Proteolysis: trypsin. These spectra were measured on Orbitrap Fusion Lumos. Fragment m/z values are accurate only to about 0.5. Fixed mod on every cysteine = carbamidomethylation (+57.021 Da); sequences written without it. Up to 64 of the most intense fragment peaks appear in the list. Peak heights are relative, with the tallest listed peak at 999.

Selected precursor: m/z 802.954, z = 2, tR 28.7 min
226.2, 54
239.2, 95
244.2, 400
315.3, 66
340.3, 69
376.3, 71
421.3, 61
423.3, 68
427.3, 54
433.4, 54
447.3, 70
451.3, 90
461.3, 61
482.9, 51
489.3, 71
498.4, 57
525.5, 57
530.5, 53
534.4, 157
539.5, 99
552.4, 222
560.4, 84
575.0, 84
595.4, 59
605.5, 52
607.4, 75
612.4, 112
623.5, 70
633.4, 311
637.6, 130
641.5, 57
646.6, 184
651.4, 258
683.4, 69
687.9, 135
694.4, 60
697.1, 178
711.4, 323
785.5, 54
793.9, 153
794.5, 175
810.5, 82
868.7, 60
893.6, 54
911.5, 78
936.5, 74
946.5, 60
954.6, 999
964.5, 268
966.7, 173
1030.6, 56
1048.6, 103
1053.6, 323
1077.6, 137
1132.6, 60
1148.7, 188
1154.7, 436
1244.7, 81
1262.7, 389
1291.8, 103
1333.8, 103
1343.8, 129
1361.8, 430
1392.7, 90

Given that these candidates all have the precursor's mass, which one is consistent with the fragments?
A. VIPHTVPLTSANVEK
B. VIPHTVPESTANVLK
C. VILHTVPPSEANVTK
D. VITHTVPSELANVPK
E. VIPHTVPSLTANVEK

Candidate D, VITHTVPSELANVPK. Matched fragment ions of the b and y series: 5 for A, 5 for B, 4 for C, 20 for D and 5 for E.

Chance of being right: 99%
Identified fragments: y2 at 244.2 | y6 at 641.5 | y9 at 954.6 | y10 at 1053.6 | y11 at 1154.7 | y12 at 1291.8 | y12^2+ at 646.6 | y13 at 1392.7 | y13^2+ at 697.1 | b4 at 451.3 | b5 at 552.4 | b6 at 651.4 | b9 at 964.5 | b10 at 1077.6 | b10^2+ at 539.5 | b11 at 1148.7 | b11^2+ at 575.0 | b12 at 1262.7 | b13 at 1361.8 | y2-H2O at 226.2 | y12-H2O^2+ at 637.6 | b4-H2O at 433.4 | b5-H2O at 534.4 | b6-H2O at 633.4 | b9-H2O at 946.5 | b12-H2O at 1244.7 | b13-H2O at 1343.8 | a4 at 423.3 | a13 at 1333.8 | precursor-H2O^2+ at 793.9